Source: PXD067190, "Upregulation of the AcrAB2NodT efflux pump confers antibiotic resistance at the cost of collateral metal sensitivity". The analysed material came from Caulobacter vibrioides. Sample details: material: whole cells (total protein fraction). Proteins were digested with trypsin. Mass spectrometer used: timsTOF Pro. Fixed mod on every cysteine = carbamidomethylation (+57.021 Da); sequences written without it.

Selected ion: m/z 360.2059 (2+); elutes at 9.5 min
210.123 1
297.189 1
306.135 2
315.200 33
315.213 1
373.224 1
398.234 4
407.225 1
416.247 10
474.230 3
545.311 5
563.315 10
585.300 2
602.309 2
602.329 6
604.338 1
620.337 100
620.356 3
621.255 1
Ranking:
1. VGFTPAK (prob. 99%)
Modifications: none | Explained intensity: 90% | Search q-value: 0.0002 | From protein: DNA-binding protein HU (CC_2331, Q9A5W6)
Peak assignments:
- y3, 315.200
- y4-H2O, 398.234
- y4, 416.247
- y5-H2O, 545.311
- y5, 563.315
- y6-H2O, 602.329
- y6, 620.337